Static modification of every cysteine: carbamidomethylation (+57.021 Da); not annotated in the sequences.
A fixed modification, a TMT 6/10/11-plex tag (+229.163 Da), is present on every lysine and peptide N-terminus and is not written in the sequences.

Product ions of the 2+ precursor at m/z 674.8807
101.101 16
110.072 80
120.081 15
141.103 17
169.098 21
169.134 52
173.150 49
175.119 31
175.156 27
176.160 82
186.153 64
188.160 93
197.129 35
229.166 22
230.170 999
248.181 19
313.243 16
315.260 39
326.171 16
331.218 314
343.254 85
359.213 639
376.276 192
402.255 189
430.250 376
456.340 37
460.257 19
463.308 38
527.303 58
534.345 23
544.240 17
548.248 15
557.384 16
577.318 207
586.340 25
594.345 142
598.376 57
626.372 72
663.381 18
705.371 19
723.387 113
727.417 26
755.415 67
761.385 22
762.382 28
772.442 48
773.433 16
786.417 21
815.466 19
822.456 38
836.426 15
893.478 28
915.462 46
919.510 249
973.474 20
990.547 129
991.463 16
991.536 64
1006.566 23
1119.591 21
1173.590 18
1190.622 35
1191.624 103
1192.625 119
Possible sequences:
  EAPVEW[Dioxidation]K - 90%
Modifications: dioxidation on W6
Formula: C56[13C]8H99N11[15N]2O18
Precursor mass error: +2.1 ppm
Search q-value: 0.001
Observed mass: 1347.747 Da
Order taken from the database: none
Marked peaks: y1 +K at 376.276, y2 +W[Dioxidation] at 594.345, y3 +E at 723.387, y4 +V at 822.456, y5 +P at 919.510, y5++ at 460.257, y6 +A at 990.547, b1 +E at 359.213, b2 +A at 430.250, b3 +P at 527.303, b4 +V at 626.372, b5 +E at 755.415, y2-NH3 at 577.318, y3-H2O at 705.371, a1 at 331.218, a2 at 402.255, a4 at 598.376, a5 at 727.417, internal AP-CO at 141.103, internal AP at 169.098, internal PV-CO at 169.134, internal PV at 197.129, internal PVE at 326.171, internal PVEW[Dioxidation] at 544.240, intact tag at 230.170

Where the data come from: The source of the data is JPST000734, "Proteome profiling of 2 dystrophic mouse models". The sample is from Mus musculus. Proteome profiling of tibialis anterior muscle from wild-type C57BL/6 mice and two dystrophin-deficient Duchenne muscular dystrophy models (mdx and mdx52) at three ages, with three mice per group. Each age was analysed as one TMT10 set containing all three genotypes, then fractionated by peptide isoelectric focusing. The sample: strain: C57BL/6 background; material: tibialis anterior muscle; health: mixed: healthy and Duchenne muscular dystrophy models; time: 80 weeks of age; multiplexed genotypes: wild type, mdx, mdx52 (3 mice each); fraction: IEF fraction 48. Digestion: trypsin. Instrument = Q Exactive; fragmentation = HCD.